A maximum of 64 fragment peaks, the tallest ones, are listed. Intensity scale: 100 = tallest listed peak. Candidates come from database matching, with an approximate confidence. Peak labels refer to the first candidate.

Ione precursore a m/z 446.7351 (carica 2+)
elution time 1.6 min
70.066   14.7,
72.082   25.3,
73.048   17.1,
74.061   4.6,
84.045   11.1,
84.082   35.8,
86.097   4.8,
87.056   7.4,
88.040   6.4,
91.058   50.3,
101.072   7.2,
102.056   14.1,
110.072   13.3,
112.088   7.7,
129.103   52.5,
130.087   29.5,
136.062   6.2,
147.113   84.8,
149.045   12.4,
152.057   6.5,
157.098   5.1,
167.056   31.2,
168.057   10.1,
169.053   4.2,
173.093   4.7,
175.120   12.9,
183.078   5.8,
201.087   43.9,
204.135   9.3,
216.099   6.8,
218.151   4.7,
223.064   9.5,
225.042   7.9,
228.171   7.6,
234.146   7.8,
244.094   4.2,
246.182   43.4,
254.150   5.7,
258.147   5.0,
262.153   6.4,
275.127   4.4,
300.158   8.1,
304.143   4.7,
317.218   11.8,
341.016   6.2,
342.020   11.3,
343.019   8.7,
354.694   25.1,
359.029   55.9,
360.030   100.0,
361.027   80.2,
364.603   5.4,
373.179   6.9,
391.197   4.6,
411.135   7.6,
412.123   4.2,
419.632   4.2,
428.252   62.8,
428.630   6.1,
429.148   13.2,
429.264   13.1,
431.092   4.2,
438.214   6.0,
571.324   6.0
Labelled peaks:
147.113	y1+
246.182	y2+
571.324	y5+
354.694	y6++
129.103	y1-H2O+
130.087	y1-NH3+
228.171	y2-H2O+
304.143	b3-H2O+
157.098	a2+
438.214	precursor-NH3++
70.066	P immonium
72.082	V immonium
74.061	T immonium
84.082	K-NH3 immonium
110.072	H immonium
Proposed peptides:
1) SPHHSTVK (prob. 0.98)
Molecular formula: C38H61N13O12
Precursor error: -0.7 ppm
From protein: Smad nuclear-interacting protein 1 (SNIP1, Q8TAD8)
Location: 99-106
Order taken from the database: S1-P2, H4-T6

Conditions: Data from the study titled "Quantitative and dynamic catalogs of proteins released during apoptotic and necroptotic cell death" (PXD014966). The sample was taken from Homo sapiens. Experimental condition: time: 7 h; method: label-free. Enzyme: trypsin. Fragmentation type: HCD.